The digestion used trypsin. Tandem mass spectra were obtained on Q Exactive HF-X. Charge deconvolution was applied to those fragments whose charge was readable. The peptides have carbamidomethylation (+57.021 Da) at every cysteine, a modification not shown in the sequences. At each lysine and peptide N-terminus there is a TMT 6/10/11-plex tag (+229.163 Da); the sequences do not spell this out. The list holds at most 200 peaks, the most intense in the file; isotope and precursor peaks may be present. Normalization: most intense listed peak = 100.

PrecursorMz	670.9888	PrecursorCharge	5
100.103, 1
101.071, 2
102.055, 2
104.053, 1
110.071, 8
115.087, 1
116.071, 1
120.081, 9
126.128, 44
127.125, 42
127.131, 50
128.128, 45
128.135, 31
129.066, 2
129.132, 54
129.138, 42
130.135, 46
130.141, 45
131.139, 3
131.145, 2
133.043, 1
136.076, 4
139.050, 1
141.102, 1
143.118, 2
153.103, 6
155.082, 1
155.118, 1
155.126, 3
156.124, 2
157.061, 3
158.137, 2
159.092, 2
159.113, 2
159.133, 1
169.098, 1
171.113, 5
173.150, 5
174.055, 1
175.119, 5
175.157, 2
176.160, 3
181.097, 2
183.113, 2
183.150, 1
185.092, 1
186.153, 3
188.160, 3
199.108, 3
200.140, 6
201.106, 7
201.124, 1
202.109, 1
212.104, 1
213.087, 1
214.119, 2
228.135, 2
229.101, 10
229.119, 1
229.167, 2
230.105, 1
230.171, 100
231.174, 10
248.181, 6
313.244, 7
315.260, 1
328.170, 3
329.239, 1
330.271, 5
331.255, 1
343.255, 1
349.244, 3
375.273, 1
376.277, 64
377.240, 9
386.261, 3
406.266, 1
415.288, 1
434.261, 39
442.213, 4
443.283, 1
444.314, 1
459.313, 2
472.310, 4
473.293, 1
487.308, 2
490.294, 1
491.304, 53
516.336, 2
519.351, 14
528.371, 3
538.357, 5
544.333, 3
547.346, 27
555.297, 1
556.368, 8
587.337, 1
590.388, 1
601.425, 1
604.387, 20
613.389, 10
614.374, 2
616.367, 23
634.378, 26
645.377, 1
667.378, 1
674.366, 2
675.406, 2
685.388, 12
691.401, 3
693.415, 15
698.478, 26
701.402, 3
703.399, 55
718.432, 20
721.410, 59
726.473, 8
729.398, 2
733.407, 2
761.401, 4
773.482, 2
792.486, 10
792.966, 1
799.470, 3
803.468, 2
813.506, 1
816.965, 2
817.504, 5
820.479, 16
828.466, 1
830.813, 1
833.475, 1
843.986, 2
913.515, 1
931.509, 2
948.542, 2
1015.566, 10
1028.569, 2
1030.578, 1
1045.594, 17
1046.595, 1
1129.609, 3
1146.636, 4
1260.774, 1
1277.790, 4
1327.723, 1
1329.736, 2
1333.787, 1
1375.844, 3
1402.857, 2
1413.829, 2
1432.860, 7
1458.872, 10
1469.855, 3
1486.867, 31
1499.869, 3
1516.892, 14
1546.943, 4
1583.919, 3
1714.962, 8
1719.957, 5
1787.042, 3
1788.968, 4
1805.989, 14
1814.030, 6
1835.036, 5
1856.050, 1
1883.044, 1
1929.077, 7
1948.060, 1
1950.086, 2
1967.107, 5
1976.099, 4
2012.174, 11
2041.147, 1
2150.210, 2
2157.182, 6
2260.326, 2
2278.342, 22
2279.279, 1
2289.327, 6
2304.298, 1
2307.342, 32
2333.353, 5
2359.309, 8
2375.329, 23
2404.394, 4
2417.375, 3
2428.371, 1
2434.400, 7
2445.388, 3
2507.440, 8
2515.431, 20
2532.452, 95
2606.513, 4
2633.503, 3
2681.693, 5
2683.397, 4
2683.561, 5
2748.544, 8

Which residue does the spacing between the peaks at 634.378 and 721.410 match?
The match is serine (S): gap 87.032, residue mass 87.032.

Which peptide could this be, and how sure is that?
FGISSVPTKGLSSDNKPMVNLDK [99%]

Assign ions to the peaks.
104.053 -> Imm-M | 120.081 -> Imm-F | 126.128 -> reporter | 127.125 -> reporter | 127.131 -> reporter | 128.128 -> reporter | 128.135 -> reporter | 129.132 -> reporter | 129.138 -> reporter | 130.135 -> reporter | 130.141 -> reporter | 131.139 -> reporter | 131.145 -> reporter | 143.118 -> internal GI-CO | 171.113 -> internal GI | 181.097 -> internal PT-H2O | 183.113 -> internal IS-H2O | 199.108 -> internal PT | 200.140 -> internal NL-CO | 201.106 -> internal PM-CO | 201.124 -> internal IS | 202.109 -> internal PM-CO M+1 | 214.119 -> internal VN | 228.135 -> internal NL | 229.101 -> internal PM | 229.119 -> internal LD | 230.105 -> internal PM M+1 | 230.171 -> whole tag | 231.174 -> whole tag M+1 | 328.170 -> internal PMV | 349.244 -> a1 | 376.277 -> y1 | 377.240 -> b1 | 406.266 -> a2 | 415.288 -> internal KG | 434.261 -> b2 | 442.213 -> internal PMVN | 444.314 -> internal NK-CO | 459.313 -> internal TK | 472.310 -> internal NK | 473.293 -> y2-H2O | 491.304 -> y2 | 516.336 -> internal TKG | 519.351 -> a3 | 528.371 -> internal KGL | 538.357 -> internal PTK-H2O | 547.346 -> b3 | 555.297 -> internal PMVNL | 556.368 -> internal PTK | 587.337 -> internal DNK | 604.387 -> y3 | 613.389 -> internal PTKG | 616.367 -> b4-H2O | 634.378 -> b4 | 674.366 -> internal SDNK | 693.415 -> y8-NH3(2+) | 701.402 -> y4-NH3 | 703.399 -> b5-H2O | 718.432 -> y4 | 721.410 -> b5 | 726.473 -> internal PTKGL | 773.482 -> b11(2+) | 792.486 -> a6 | 813.506 -> internal PTKGLS | 817.504 -> y5 | 820.479 -> b6 | 931.509 -> y6-NH3 | 948.542 -> y6 | 1028.569 -> y7-NH3 | 1045.594 -> y7 | 1046.595 -> y7 M+1 | 1375.844 -> b9 | 1402.857 -> y8 | 1432.860 -> b10 | 1499.869 -> y9-NH3 | 1516.892 -> y9 | 1788.968 -> y12-NH3 | 1805.989 -> y12 | 1835.036 -> b14 | 1976.099 -> y14 | 2289.327 -> b16-NH3 | 2333.353 -> y15 | 2417.375 -> y16-NH3 | 2434.400 -> y16 | 2633.503 -> b19

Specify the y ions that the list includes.
y1, y2, y3, y4, y5, y6, y7, y8, y9, y12, y14, y15 and y16.